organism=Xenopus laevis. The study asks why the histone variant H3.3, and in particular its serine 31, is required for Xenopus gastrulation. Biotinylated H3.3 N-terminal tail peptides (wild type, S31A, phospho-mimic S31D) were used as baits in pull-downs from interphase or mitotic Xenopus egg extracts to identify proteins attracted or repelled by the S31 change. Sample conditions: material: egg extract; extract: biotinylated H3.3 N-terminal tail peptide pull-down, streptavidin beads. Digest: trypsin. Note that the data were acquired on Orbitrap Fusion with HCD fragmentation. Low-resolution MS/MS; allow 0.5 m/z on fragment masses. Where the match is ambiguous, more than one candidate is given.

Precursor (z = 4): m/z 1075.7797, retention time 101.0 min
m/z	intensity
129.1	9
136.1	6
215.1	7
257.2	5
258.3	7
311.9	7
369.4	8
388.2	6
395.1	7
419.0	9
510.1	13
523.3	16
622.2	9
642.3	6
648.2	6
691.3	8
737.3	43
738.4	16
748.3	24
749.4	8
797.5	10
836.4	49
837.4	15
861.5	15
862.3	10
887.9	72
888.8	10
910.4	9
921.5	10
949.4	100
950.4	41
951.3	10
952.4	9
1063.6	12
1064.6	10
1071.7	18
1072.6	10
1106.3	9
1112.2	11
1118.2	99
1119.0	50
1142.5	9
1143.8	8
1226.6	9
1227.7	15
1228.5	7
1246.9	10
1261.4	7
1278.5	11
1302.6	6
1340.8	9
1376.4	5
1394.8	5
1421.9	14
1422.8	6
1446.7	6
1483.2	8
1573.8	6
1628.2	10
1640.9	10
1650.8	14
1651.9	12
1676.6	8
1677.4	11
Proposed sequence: HSNALVDVLPPEADSSITM(ox)LTADQKPDVLYSDIGGMDIQK (0.90)
Modifications: oxidation on M19 | Chemical formula: C185H299N47O66S2 | Calculated mass: 4299.0927 Da | Organism: Xenopus laevis | Residues the ladder does not order: H1-L5, P11-D14, S15-I17, M19-Q24, P26-L29, S31-D32, G35-D37, I38-K40
Peak identities:
- y1-H2O, 129.1
- imm(Y), 136.1
- y2-H2O, 257.2
- y2-NH3, 258.3
- b6++, 311.9
- b7++, 369.4
- y3, 388.2
- b8++, 419.0
- b5, 523.3
- b6, 622.2
- y6, 691.3
- b7, 737.3
- b7 isotope, 738.4
- y7, 748.3
- y7 isotope, 749.4
- b8, 836.4
- b8 isotope, 837.4
- y8, 861.5
- y8 isotope, 862.3
- a9, 921.5
- b9, 949.4
- b9 isotope, 950.4
- y10, 1063.6
- y10 isotope, 1064.6
- y31+++, 1118.2
- y11, 1226.6
- y22++, 1227.7
- b24++, 1261.4
- y23++, 1278.5
- y26++, 1421.9
- y30++, 1628.2
- y15, 1650.8
- y15 isotope, 1651.9
- y31++, 1676.6